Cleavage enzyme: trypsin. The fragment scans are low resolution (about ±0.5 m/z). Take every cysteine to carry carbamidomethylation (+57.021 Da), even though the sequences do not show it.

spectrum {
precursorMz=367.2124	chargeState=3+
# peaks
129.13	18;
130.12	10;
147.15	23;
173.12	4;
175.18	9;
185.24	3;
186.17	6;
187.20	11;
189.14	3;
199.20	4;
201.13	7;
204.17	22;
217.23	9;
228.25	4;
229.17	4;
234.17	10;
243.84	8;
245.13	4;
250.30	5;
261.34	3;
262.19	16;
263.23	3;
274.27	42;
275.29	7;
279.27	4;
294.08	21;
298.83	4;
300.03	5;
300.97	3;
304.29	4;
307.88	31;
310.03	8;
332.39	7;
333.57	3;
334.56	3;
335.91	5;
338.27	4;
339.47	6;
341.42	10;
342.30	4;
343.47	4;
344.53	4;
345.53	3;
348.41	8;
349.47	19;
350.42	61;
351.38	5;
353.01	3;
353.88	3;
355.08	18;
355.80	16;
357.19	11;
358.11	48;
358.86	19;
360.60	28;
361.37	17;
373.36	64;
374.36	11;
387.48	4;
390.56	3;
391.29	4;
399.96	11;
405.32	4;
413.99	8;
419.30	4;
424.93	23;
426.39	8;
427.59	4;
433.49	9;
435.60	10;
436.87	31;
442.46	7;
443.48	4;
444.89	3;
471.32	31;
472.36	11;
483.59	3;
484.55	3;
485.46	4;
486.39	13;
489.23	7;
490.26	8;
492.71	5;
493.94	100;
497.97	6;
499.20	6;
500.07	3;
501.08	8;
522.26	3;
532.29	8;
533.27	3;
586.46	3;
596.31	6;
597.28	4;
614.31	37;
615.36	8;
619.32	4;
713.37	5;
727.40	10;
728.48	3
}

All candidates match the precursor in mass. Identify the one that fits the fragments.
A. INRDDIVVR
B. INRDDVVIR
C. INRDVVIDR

Choose A, INRDDIVVR. A count of matched b and y ions gives 17 for A, 15 for B and 11 for C.

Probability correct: 99%
Fragment annotation: y8^2 493.94 | y3 373.36 | y2 274.27 | b5 614.31 | y7^2 436.87 | b5^2 307.88 | y4 486.39 | y3^2 187.20 | y3+i 374.36 | b6 727.40 | y1 175.18 | b7^2 413.99 | b5+i 615.36 | b2 228.25 | b6+i 728.48